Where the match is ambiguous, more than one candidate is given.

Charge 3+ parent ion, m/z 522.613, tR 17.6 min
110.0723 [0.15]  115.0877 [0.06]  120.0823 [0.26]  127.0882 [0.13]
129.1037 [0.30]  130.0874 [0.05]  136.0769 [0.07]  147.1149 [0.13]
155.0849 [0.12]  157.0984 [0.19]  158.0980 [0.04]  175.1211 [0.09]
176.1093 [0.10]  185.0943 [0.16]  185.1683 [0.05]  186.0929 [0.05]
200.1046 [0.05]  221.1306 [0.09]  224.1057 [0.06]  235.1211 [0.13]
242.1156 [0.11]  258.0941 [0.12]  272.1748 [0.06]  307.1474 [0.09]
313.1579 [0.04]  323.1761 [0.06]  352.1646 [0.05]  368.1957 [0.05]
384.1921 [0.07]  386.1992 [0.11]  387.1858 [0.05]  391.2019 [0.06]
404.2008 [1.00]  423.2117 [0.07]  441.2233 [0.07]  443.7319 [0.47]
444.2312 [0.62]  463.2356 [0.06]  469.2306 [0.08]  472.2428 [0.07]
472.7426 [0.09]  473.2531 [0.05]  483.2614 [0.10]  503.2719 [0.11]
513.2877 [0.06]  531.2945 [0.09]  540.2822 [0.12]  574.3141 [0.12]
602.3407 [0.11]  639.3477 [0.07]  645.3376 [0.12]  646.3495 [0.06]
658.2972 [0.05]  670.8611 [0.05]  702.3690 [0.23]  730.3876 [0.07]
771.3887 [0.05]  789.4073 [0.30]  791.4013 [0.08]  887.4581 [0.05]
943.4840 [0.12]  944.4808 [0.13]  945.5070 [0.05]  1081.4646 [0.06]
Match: AGPAATPAQAQAASTPR
ID confidence: 0.80
Alternative assignments: -
Neutral mass: 1564.817 Da
Matched peaks: 175.1211: y1, 272.1748: y2, 531.2945: y5, 602.3407: y6, 730.3876: y7, 670.8611: y14^2, 368.1957: b5, 513.2877: y5-H2O, 540.2822: y11-H2O^2

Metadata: The sample analysed here came from Homo sapiens. Sample conditions: strain: HK-2; material: cells. For digestion, trypsin was used. MS instrument: Q Exactive | fragmentation: HCD.